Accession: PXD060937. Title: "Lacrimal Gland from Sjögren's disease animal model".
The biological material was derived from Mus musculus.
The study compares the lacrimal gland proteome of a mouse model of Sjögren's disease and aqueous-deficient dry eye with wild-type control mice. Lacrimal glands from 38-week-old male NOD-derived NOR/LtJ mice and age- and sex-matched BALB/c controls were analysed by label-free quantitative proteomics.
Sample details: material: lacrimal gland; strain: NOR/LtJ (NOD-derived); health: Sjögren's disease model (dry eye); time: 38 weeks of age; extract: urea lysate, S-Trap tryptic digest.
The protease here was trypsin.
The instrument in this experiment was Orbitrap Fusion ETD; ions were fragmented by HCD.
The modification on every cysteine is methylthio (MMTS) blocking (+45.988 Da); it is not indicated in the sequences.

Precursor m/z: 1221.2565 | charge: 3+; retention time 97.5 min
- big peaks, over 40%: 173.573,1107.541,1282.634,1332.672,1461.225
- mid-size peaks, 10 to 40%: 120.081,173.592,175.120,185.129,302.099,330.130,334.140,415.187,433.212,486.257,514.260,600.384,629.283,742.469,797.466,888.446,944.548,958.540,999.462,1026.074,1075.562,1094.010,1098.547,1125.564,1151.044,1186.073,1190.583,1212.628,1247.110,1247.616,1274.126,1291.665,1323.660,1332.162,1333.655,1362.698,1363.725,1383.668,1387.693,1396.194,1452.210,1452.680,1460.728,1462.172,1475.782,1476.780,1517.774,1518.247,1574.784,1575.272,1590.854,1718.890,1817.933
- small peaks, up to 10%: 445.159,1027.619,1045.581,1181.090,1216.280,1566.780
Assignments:
- 175.120: y1+
- 185.129: b2+
- 302.099: internal-ADD
- 330.130: internal-DDV
- 415.187: b4+
- 445.159: internal-DDVD
- 486.257: a5+
- 514.260: b5+
- 600.384: y5+
- 629.283: b6+
- 742.469: y7+
- 958.540: y9+
- 999.462: b9+
- 1094.010: b21++
- 1098.547: b10+
- 1107.541: y10+
- 1125.564: y22++
- 1181.090: y23-H2O++
- 1186.073: b23++
- 1247.110: y24++
- 1247.616: y24++ 13C
- 1274.126: y25-NH3++
- 1282.634: y25++
- 1291.665: y12+
- 1323.660: y26-NH3++
- 1332.162: y26++
- 1332.672: y26++ 13C
- 1362.698: y13+
- 1387.693: y27-NH3++
- 1396.194: y27++
- 1452.210: y28-NH3++
- 1460.728: y28++
- 1461.225: y28++ 13C
- 1475.782: y14+
- 1476.780: y14+ 13C
- 1574.784: y30++
- 1575.272: y30++ 13C
- 1718.890: y17+
- 1817.933: y18+
Assignment: LADDVDLEQVANETHGHVGADLAALCSEAALQAIR
Reliability: secure
Modifications: only the fixed ones; Explained intensity: 65%; Bond coverage: 20 of 34; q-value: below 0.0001; Protein match: Transitional endoplasmic reticulum ATPase (Vcp, Q01853); Organism: Mus musculus; Precursor neutral mass: 3660.748 Da; Order taken from the database: L1-A2, N12-E13, T14-H17, G19-D21, A24-L25, S27-E28, L31-I34